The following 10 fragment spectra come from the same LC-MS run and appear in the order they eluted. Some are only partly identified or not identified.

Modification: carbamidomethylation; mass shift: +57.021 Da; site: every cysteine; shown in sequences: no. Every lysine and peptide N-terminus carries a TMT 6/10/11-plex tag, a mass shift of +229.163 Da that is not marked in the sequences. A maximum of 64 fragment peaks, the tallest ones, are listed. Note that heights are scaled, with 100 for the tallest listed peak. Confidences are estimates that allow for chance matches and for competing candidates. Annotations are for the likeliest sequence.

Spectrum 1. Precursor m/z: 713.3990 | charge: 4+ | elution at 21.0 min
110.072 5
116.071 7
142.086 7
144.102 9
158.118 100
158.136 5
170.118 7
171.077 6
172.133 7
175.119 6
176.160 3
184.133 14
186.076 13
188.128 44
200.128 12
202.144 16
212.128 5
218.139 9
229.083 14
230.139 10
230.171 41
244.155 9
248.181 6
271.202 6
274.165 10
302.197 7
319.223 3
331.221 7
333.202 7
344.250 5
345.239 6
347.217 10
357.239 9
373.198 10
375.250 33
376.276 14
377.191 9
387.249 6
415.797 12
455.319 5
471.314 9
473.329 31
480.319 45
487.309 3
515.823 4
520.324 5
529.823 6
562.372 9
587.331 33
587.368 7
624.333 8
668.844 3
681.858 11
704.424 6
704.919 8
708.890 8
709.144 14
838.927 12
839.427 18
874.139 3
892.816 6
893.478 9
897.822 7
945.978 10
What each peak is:
230.171 intact tag
376.276 y1
415.797 y3(2+)
455.319 y2-H2O
471.314 y4-H2O(2+)
473.329 y2
480.319 y4(2+)
529.823 b5(2+)
587.331 b6(2+)
587.368 y6(2+)
708.890 precursor-NH3(4+)
709.144 precursor-NH3(4+) iso1
838.927 b11(2+)
839.427 b11(2+) iso1
945.978 b13(2+)
Match: REGKEDEASTDVDEKPK isolated at M+1
Est. probability: 90%
Explained intensity: 33%
Backbone bonds with an ion: 7 of 16

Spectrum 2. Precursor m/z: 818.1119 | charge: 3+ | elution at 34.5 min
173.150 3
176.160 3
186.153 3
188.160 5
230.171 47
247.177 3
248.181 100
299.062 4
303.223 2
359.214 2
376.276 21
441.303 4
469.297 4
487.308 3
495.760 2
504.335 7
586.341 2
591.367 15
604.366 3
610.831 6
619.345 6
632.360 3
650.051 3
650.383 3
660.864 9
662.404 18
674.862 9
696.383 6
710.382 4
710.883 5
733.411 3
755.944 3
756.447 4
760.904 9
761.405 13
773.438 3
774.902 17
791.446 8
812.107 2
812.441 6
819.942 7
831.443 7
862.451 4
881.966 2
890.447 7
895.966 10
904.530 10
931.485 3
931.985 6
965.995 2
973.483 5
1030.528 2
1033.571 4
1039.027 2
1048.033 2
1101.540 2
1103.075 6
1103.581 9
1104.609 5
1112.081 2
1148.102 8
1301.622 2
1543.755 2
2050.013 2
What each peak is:
230.171 intact tag
376.276 y1
487.308 y2-NH3
504.335 y2
591.367 y3
610.831 b6-NH3(2+)
619.345 b6(2+)
662.404 y4
674.862 b7(2+)
710.382 b8(2+)
710.883 b8(2+) iso1
773.438 y5-H2O
774.902 b9(2+)
791.446 y5
812.107 precursor-H2O(3+)
812.441 precursor-NH3(3+)
831.443 b10(2+)
895.966 b11(2+)
904.530 y6
931.485 b12(2+)
931.985 b12(2+) iso1
965.995 b13-H2O(2+)
1033.571 y7
1039.027 b14(2+)
1104.609 y8
Match: QKYEETQ(-17.03)AELEASQK
Est. probability: 35%
Could also be: Q(-17.03)KYEETQAELEASQK, probability 35%
The doubt is over which residue is modified.

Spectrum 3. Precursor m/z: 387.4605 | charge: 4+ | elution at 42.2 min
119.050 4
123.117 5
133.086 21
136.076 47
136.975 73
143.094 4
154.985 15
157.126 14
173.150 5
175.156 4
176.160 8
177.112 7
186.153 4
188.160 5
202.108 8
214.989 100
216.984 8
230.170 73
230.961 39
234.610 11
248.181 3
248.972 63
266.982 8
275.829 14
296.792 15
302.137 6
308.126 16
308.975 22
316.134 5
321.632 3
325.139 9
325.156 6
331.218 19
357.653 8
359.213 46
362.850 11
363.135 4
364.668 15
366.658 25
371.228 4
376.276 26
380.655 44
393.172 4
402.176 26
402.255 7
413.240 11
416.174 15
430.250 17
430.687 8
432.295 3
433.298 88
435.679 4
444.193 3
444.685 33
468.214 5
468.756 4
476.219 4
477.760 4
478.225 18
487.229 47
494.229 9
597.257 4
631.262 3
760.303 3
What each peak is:
136.076 imm Y
230.170 intact tag
331.218 a1
359.213 b1
376.276 y1
402.255 a2
430.250 b2
433.298 y2
468.756 y7-H2O(2+)
477.760 y7(2+)
760.303 b4
Match: EAYEAGLIGK with a calcium ion in place of two protons (+37.947 Da); the site is not settled
Est. probability: 90%

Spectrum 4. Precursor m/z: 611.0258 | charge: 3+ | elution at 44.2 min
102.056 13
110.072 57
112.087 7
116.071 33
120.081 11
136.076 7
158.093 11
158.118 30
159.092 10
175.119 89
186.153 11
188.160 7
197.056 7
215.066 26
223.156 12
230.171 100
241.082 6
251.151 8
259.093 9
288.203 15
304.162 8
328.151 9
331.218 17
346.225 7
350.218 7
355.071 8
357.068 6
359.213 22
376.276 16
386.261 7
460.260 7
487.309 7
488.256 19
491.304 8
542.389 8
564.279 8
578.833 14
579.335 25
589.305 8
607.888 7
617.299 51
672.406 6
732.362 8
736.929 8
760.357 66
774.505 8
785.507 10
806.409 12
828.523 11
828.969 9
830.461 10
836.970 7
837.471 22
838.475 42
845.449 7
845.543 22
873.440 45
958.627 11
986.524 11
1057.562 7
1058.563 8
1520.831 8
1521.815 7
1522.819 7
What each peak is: nothing assigned
Match: not identified

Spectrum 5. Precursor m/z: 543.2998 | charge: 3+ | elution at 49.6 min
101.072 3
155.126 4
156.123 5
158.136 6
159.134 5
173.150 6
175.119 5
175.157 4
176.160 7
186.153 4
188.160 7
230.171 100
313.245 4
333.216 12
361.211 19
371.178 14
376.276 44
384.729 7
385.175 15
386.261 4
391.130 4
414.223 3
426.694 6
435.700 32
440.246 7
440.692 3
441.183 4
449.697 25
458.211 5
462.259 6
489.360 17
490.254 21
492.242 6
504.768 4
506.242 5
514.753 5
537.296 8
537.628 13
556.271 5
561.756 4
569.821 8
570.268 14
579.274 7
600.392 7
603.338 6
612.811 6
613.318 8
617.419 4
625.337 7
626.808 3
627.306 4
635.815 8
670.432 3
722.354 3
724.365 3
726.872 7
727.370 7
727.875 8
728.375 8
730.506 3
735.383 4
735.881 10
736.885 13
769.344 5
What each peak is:
101.072 imm Q
230.171 intact tag
333.216 a1
361.211 b1
376.276 y1
440.246 y5-H2O(2+)
462.259 a2
489.360 y2
490.254 b2
504.768 y6-NH3(2+)
537.296 precursor-H2O(3+)
537.628 precursor-NH3(3+)
569.821 y7(2+)
600.392 y3-NH3
603.338 b3
617.419 y3
625.337 y8-H2O(2+)
730.506 y4
Match: MELQEIQLK with a calcium ion in place of two protons (+37.947 Da); the site is not settled
Est. probability: 45%
Could also be: MEIQEIQLK with a calcium ion in place of two protons (+37.947 Da) (unlocalised), probability 45%
Mass alone cannot separate the I and L versions.

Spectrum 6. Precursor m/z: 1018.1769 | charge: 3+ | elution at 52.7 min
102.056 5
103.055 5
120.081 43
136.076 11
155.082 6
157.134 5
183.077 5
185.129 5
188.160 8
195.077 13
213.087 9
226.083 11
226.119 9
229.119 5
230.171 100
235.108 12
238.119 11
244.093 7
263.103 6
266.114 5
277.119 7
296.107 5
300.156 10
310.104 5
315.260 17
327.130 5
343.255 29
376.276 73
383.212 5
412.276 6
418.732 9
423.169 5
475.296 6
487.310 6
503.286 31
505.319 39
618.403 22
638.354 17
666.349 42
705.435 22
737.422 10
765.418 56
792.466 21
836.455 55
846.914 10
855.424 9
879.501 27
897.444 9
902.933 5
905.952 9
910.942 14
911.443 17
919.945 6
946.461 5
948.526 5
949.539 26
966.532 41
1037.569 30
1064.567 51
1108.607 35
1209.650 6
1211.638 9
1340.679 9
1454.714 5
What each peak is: nothing assigned
Match: no reliable match

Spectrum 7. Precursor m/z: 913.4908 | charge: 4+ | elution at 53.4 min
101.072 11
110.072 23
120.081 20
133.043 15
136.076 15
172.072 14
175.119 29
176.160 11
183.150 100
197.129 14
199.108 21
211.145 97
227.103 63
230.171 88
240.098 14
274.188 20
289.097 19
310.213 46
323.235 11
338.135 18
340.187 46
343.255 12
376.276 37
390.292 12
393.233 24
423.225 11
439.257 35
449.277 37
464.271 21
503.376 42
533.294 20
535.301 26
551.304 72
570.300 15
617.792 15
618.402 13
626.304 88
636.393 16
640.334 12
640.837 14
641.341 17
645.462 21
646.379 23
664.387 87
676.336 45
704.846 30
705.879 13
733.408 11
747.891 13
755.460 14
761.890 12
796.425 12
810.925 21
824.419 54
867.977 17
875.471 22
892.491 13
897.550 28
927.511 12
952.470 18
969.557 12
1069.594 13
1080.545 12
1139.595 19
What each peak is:
101.072 imm Q
110.072 imm H
133.043 imm C(cam)
136.076 imm Y
175.119 y1
230.171 intact tag
310.213 int(IVP)
323.235 y3(2+)
393.233 b1
439.257 int(PIVE)
449.277 y5(2+)
464.271 b2
533.294 b3-H2O
535.301 y7(2+)
551.304 b3
636.393 a4
641.341 y9(2+)
645.462 y3
646.379 b4-H2O
664.387 b4
796.425 a5
824.419 b5
875.471 y13(2+)
897.550 y5
952.470 b6
1069.594 y7
1080.545 b7
Match: YASICQQNGIVPIVEP(+15.99)EILPDGDHDLKR
Est. probability: 25%
Could also be: YASICQQNGIVPIVEPEILP(+15.99)DGDHDLKR, probability 10%
The doubt is over which residue is modified.

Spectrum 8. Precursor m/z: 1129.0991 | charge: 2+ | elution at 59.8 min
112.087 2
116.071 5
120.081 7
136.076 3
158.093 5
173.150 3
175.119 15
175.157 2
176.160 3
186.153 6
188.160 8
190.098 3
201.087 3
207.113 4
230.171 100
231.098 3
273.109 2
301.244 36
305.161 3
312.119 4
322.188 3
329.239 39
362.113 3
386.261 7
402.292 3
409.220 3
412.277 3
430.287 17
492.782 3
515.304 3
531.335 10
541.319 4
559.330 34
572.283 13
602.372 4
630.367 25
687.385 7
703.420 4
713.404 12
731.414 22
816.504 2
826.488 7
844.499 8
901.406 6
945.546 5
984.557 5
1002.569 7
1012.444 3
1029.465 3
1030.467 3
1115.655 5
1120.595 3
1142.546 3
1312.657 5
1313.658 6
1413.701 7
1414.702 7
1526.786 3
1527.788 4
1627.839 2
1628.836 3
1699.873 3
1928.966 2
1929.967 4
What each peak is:
112.087 imm R-NH3
120.081 imm F
136.076 imm Y
158.093 y1-NH3
175.119 y1
201.087 int(EA)
230.171 intact tag
231.098 int(TE)
273.109 int(E(+14.02)E)
301.244 a1
305.161 y2-NH3
322.188 y2
329.239 b1
402.292 a2
409.220 y3
412.277 b2-H2O
430.287 b2
531.335 a3
541.319 b3-H2O
559.330 b3
572.283 y4
602.372 a4
630.367 b4
703.420 a5
713.404 b5-H2O
731.414 b5
816.504 a6
826.488 b6-H2O
844.499 b6
901.406 y7
945.546 b7
984.557 b8-H2O
1002.569 b8
1012.444 y8-NH3
1029.465 y8
1030.467 y8 iso1
1115.655 b9
1120.595 precursor-NH3(2+)
1142.546 y9
1312.657 y11
1313.658 y11 iso1
1413.701 y12
1414.702 y12 iso1
1526.786 y13
1527.788 y13 iso1
1627.839 y14
1628.836 y14 iso1
1928.966 y17
1929.967 y17 iso1
Match: VTEATITGLIQGE(+14.02)EYSFR
Est. probability: 45%
Could also be: VTEATITGLIQGEE(+14.02)YSFR, probability 45%
The doubt is over which residue is modified.

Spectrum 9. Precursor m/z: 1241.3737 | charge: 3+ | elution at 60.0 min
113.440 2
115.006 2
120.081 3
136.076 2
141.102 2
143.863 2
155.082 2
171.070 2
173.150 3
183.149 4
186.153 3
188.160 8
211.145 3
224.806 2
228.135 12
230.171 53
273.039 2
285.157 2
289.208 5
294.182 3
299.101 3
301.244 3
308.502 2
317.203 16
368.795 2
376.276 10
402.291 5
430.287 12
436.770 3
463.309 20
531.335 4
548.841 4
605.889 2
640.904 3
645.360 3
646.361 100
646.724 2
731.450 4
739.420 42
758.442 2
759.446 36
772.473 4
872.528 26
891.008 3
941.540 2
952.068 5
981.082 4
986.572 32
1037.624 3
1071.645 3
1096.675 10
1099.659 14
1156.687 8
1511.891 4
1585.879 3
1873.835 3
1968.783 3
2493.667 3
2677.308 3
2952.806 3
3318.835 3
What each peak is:
136.076 imm Y
155.082 int(GP)
183.149 int(PL-CO)
211.145 int(PL)
228.135 int(IN)
230.171 intact tag
285.157 int(NIG)
289.208 a1
317.203 b1
376.276 y1
402.291 a2
430.287 b2
463.309 y2
531.335 b3
548.841 y5(2+)
640.904 y7(2+)
646.361 b4
731.450 a5
739.420 y4
759.446 b5
872.528 b6
986.572 b7
1096.675 y5
1099.659 b8
1156.687 b9
1585.879 b14
Match: SITDIINIGIGGSDLGPLM(+15.99)VTEALKP(+15.99)YSK
Est. probability: 65%
Could also be: SITDIINIGIGGSDLGP(+15.99)LMVTEALKP(+15.99)YSK, probability 10%
The doubt is over which residue is modified.

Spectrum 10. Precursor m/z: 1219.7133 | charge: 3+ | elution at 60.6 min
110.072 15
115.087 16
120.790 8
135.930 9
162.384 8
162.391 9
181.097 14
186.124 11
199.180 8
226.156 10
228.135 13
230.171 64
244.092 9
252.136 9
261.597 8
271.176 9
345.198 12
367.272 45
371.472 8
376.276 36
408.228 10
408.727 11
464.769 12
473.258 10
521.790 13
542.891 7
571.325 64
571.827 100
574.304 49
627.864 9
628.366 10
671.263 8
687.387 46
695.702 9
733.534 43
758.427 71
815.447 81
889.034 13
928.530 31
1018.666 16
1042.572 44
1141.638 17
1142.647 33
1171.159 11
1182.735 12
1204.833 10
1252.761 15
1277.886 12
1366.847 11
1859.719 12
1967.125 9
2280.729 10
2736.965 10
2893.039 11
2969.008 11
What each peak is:
228.135 int(LN)
230.171 intact tag
345.198 b1
367.272 y2(2+)
376.276 y1
473.258 b3
574.304 b4
687.387 b5
733.534 y2
758.427 b6
815.447 b7
889.034 y13(2+)
928.530 b8
1018.666 y5
1042.572 b9
1141.638 b10
1252.761 y7
Match: DAGTIAGLNVLRIIN(+0.98)EPTAAAIAYGLDKK
Est. probability: 80%
Could also be: DAGTIAGLNVLRIINEPTAAAIAYGLDKK isolated at M+1, probability 5%
The 1 Da shift has two readings: isotope or deamidation.

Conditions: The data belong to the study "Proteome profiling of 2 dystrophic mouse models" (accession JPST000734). Species: Mus musculus. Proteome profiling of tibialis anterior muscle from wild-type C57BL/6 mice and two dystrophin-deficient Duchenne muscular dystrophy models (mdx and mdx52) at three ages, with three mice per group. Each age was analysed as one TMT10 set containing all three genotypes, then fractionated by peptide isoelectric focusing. Conditions of this sample: strain: C57BL/6 background; material: tibialis anterior muscle; health: mixed: healthy and Duchenne muscular dystrophy models; multiplexed genotypes: wild type, mdx, mdx52 (3 mice each); fraction: IEF fraction 48. The enzyme used for digestion was trypsin. For these measurements the instrument was Q Exactive and fragmentation was done by HCD.